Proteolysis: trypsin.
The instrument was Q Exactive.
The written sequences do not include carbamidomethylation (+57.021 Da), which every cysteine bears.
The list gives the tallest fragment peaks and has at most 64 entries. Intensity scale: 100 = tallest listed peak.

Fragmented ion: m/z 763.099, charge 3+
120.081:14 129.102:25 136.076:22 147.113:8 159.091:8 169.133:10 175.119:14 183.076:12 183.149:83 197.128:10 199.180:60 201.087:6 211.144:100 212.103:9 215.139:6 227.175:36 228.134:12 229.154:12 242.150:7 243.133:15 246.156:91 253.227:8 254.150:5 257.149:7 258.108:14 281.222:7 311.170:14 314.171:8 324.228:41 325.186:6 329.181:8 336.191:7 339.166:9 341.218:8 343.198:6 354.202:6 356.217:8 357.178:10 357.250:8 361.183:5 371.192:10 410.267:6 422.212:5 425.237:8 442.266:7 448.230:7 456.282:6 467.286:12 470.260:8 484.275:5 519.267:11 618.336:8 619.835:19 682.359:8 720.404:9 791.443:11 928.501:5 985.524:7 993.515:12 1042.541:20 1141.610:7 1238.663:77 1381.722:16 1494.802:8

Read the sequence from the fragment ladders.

In neutral form, the 3+ precursor at m/z 763.099 has a mass of 2286.275 Da.

y series, C-terminal residue first, counted from water plus a proton (19.018):
y1 175.119: +156.101 = R
y2 246.156: +71.037 = A
y3 361.183: +115.027 = D
y(n) 720.404: +359.221 = an open gap
y(n) 791.443: +71.039 = A
y(n) 928.501: +137.058 = H
y(n) 985.524: +57.023 = G
y(n) 1042.541: +57.017 = G
y(n) 1141.610: +99.069 = V
y(n) 1238.663: +97.053 = P
y(n) 1381.722: +143.059 = E(+14.02)
y(n) 1494.802: +113.080 = L/I
Remaining mass between the last y ion and MH+: 792.48 = an open gap

b-ion series, N-terminus onward, starting at 1.007 (a proton):
b2 227.175: +226.168 = possibly L/I + L/I
b3 356.217: +129.042 = E
b(n) 484.275: +128.058 = possibly Q, or A + G (order not shown)

Joining the ladders at b 484.275 and y 1494.802: 309.21 = an open gap

From these steps alone: {226.168}E{128.058}{309.21}LE[Methyl]PVGGHA{359.221}DAR. L is written for L/I.

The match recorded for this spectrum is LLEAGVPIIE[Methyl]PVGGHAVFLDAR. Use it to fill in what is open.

226.168 = LL (calculated 226.168)
128.058 = AG (calculated 128.059)
309.21 = VPI (calculated 309.205)
359.221 = VFL (calculated 359.221)
The whole peptide comes to 2286.274 Da, against 2286.275 measured.

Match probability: 90%
Explained peaks: y1 = 175.12; y2 = 246.16; y3 = 361.18; y5^2+ = 311.17; y6 = 720.40; y7 = 791.44; y8 = 928.50; y9 = 985.52; y10 = 1042.54; y11 = 1141.61; y12 = 1238.66; y12^2+ = 619.84; y13 = 1381.72; y14 = 1494.80; b2 = 227.18; b3 = 356.22; b5 = 484.28; y13-H2O^2+ = 682.36; a2 = 199.18; a5 = 456.28; int VP-CO = 169.13; int EA-H2O = 183.08; int PI-CO = 183.15; int VP = 197.13; int EA = 201.09; int PI = 211.14; int LE-CO = 215.14; int AGV = 228.13; int IE[Methyl]-CO = 229.15; int LE = 243.13; int GVP = 254.15; int IE[Methyl] = 257.15; int EAG = 258.11; int LEA = 314.17; int PII = 324.23; int AGVP = 325.19; int IE[Methyl]P-H2O = 336.19; int IE[Methyl]P = 354.20; int EAGV = 357.18; int LEAG = 371.19; int PVGGH = 448.23; int PIIE[Methyl] = 467.29; int PVGGHA = 519.27; immonium F = 120.08